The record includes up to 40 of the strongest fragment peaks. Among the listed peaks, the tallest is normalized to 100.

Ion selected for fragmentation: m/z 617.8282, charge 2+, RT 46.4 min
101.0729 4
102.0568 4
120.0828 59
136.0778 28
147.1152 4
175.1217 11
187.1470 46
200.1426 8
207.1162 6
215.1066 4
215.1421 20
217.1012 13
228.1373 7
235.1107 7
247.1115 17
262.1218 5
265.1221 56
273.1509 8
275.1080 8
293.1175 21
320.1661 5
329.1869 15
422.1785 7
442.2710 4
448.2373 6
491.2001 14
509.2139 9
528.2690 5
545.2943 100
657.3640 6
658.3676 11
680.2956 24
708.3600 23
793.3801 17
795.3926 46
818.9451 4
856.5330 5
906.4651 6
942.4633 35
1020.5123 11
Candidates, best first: {"TLNLIGNC[Carbamidomethyl]MAK": "99%"}
Mods: carbamidomethylation on C8
Molecular formula: C51H91N15O16S2
Calculated mass: 1233.6210 Da
Matched intensity: 23%
Protein match: D-alanine aminotransferase (dat, A0A1D2L7U6)
Position in protein: 146-156
Species: Brochothrix thermosphacta
Observed mass: 1233.642 Da
Peak assignments:
101.0729 4 unknown
102.0568 4 unknown
120.0828 59 unknown
136.0778 28 unknown
147.1152 4 y1
175.1217 11 unknown
187.1470 46 a2
200.1426 8 y2-H2O
207.1162 6 unknown
215.1066 4 unknown
215.1421 20 b2
217.1012 13 unknown
228.1373 7 unknown
235.1107 7 unknown
247.1115 17 unknown
262.1218 5 unknown
265.1221 56 unknown
273.1509 8 unknown
275.1080 8 unknown
293.1175 21 unknown
320.1661 5 unknown
329.1869 15 b3
422.1785 7 unknown
442.2710 4 b4
448.2373 6 unknown
491.2001 14 unknown
509.2139 9 unknown
528.2690 5 unknown
545.2943 100 unknown
657.3640 6 unknown
658.3676 11 unknown
680.2956 24 y6
708.3600 23 unknown
793.3801 17 y7
795.3926 46 unknown
818.9451 4 unknown
856.5330 5 unknown
906.4651 6 y8
942.4633 35 unknown
1020.5123 11 y9
Apparently also in the isolation window: EYFSYPAAMR, 2+, precursor 617.79. Ions: y1 175.1217, b2 293.1175, y4 448.2373, y5 545.2943, y6 708.3600, y7 795.3926, y8 942.4633

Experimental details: Recorded for this sample: material: bacterial cells; medium: meat simulation medium; time: exponential growth phase. Protease for the digest: trypsin. The mass spectrometer used was Q Exactive HF-X, with HCD as the fragmentation method.